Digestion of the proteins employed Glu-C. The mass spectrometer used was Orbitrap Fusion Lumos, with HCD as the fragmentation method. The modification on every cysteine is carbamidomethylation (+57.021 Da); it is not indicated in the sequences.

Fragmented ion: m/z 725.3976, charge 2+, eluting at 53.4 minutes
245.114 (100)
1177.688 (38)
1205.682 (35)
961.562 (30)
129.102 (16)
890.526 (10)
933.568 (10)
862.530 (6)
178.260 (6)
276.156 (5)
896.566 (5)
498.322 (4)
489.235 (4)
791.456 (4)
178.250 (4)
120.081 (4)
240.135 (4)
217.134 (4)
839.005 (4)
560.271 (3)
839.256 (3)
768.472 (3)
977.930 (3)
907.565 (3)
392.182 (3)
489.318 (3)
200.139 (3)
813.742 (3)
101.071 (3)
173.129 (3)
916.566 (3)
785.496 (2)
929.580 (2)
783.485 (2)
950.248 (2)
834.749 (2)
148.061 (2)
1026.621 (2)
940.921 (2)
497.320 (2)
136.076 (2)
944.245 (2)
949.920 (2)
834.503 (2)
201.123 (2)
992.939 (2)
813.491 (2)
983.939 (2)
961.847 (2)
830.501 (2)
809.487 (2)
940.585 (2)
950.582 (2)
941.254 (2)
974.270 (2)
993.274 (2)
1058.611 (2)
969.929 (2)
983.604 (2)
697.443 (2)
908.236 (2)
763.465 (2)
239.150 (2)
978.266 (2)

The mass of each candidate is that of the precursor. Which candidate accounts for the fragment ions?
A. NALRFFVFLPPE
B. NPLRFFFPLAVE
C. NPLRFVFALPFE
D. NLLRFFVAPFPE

Answer D: NLLRFFVAPFPE.

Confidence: 0.99
Peak identities:
| m/z | ion |
|---|---|
| 148.061 | y1 |
| 245.114 | y2 |
| 392.182 | y3 |
| 489.235 | y4 |
| 560.271 | y5 |
| 497.320 | b4 |
| 791.456 | b6 |
| 890.526 | b7 |
| 961.562 | b8 |
| 1058.611 | b9 |
| 1205.682 | b10 |
| 200.139 | a2 |
| 763.465 | a6 |
| 862.530 | a7 |
| 933.568 | a8 |
| 1177.688 | a10 |
| 120.081 | imm(F) |